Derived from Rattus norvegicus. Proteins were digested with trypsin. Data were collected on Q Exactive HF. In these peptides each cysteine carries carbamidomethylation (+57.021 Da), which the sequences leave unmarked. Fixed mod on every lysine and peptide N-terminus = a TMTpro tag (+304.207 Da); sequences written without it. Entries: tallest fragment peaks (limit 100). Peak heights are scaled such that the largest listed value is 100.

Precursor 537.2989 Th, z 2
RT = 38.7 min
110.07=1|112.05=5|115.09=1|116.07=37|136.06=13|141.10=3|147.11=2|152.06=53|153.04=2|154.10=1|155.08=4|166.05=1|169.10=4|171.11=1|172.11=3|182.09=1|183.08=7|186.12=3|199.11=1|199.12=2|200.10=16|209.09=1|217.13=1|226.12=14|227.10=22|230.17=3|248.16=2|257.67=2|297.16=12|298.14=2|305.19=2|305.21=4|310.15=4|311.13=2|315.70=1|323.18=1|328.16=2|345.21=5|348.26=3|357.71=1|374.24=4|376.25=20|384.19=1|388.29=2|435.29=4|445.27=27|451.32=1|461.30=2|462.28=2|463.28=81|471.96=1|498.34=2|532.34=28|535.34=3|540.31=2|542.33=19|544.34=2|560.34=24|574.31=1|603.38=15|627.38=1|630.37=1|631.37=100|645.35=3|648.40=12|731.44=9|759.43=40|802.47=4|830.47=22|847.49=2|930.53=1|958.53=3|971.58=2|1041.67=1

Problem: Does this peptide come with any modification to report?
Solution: No, nothing to report.

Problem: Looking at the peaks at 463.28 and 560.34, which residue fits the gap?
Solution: The distance between the peaks is 97.06, which fits the residue mass of proline (P), 97.05.

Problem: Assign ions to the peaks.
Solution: 116.07 y1; 141.10 PA-CO internal; 169.10 PA internal; 172.11 AQ-CO internal; 200.10 AQ internal; 226.12 y2-H2O; 227.10 y2-NH3; 297.16 y3-H2O; 298.14 y3-NH3; 305.21 whole tag; 328.16 QAQ internal; 348.26 a1; 376.25 b1; 384.19 SPAQ internal; 435.29 a2; 445.27 b2-H2O; 463.28 b2; 532.34 a3; 542.33 b3-H2O; 560.34 b3; 603.38 a4; 631.37 b4; 731.44 a5; 759.43 b5; 802.47 a6; 830.47 b6; 930.53 a7; 958.53 b7

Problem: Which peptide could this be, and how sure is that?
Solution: ASPAQAQP
Est. probability: 0.99
Lower-ranked matches: none in contention

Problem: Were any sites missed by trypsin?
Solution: None present.

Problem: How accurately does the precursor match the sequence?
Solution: The m/z should be 537.2992 in theory, so the error is -0.5 ppm.

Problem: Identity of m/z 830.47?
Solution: Peak m/z 830.47 -> b6: the first 6 residues (ASPAQA), charge 1+.

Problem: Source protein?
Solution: Isoform IB of Synapsin-1 (Syn1, P09951-2), residues 661 to 668.